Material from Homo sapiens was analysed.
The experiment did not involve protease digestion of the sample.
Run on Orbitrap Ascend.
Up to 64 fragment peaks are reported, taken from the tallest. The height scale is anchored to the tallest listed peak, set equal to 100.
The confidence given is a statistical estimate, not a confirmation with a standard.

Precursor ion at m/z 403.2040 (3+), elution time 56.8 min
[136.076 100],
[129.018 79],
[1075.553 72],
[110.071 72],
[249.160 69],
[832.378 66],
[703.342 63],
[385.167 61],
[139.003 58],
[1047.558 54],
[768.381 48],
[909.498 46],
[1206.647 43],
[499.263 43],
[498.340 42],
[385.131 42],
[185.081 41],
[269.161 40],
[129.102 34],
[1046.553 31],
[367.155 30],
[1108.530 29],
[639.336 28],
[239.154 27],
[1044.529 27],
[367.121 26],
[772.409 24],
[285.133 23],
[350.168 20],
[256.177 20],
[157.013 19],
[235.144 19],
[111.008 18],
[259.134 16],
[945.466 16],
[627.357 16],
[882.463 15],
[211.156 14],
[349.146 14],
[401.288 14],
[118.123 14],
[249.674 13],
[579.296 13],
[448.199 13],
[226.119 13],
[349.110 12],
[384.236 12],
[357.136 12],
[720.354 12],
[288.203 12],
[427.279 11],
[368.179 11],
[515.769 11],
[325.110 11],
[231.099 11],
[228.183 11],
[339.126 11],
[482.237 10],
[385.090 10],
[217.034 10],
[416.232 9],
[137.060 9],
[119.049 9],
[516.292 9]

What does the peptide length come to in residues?
9 residues long.

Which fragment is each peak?
136.076 imm(Y) | 110.071 imm(H) | 832.378 y6 | 703.342 y5 | 768.381 y6-CH4SO | 1108.530 y8 | 639.336 y5-CH4SO | 1044.529 y8-CH4SO | 235.144 a2 | 945.466 y7

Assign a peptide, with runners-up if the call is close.
VYIEHRLM(ox)M
How sure: fairly high, 95%
Further peaks fit a co-eluting peptide: RVQDKYFHI (3+), giving 256.177 b2 | 269.161 y2 | 384.236 b3 | 416.232 y3 | 499.263 b4 | 579.296 y4 | 627.357 b5